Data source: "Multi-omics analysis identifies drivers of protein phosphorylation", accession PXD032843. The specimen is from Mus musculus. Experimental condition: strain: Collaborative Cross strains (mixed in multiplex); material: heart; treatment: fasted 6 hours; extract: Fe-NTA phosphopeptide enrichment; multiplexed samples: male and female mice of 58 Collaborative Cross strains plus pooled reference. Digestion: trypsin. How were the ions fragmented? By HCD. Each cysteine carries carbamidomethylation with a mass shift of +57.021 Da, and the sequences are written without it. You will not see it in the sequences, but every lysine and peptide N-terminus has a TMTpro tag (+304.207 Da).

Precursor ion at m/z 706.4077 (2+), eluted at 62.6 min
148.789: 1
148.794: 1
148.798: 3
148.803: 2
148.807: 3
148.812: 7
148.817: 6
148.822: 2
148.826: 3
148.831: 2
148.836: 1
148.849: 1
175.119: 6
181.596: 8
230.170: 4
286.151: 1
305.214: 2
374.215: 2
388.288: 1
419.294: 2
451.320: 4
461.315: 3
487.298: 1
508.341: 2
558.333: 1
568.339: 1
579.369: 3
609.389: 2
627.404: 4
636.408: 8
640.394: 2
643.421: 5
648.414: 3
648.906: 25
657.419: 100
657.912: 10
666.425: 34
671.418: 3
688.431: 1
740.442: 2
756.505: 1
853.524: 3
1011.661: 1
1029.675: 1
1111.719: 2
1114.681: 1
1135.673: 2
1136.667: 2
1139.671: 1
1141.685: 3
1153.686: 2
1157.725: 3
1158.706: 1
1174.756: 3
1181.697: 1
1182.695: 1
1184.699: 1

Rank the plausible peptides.
1. RLS(+79.97)LALAQR (99%)

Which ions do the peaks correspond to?
- 175.119: y1
- 286.151: y2-NH3
- 305.214: cleaved tag
- 374.215: y3
- 461.315: b1
- 487.298: y4
- 558.333: y5
- 643.421: b3-H3PO4
- 657.419: p-H3PO4++
- 671.418: y6
- 740.442: y7-H3PO4
- 756.505: b4-H3PO4
- 853.524: y8-H3PO4
- 1011.661: b7-H3PO4

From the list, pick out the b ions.
b1.

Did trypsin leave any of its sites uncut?
1: after R1.

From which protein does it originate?
Isoform 2 of Urea transporter 1 (Slc14a1, Q8VHL0-2), residues 37 to 45.

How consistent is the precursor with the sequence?
Calc. m/z 706.4089, error -1.7 ppm.